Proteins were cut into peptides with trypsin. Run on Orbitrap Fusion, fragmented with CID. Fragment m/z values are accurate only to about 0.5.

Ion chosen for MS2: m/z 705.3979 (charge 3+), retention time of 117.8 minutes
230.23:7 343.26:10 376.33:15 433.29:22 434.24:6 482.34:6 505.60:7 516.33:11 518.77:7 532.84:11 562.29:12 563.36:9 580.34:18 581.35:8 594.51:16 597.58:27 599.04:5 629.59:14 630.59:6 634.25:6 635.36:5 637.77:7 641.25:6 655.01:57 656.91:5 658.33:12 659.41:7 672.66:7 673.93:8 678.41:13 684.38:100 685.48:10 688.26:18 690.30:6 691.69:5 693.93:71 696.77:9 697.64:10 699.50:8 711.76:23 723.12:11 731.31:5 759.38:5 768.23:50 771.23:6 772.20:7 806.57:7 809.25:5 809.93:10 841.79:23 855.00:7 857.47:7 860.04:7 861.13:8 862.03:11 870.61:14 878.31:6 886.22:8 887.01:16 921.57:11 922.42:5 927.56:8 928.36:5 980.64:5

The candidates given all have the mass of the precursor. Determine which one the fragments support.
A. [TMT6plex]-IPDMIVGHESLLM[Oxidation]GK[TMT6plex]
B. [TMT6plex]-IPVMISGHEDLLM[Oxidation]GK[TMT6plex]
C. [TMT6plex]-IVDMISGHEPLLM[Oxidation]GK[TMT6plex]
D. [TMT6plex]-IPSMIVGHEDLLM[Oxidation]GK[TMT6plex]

D. Match counts for b and y ions: 11 for A, 17 for B, 13 for C and 19 for D.

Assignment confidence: almost certain, 99%
Annotation:
343.26 → b1
376.33 → y1
433.29 → y2
434.24 → y2 isotope
532.84 → b8++
562.29 → y3-H2O
580.34 → y3
581.35 → y3 isotope
594.51 → y8++
597.58 → b9++
655.01 → b10++
658.33 → b4
659.41 → b4 isotope
711.76 → b11++
768.23 → b12++
806.57 → y5
841.79 → b13++
861.13 → b14-H2O++
870.61 → b6
921.57 → y6
922.42 → y6 isotope
927.56 → b7
928.36 → b7 isotope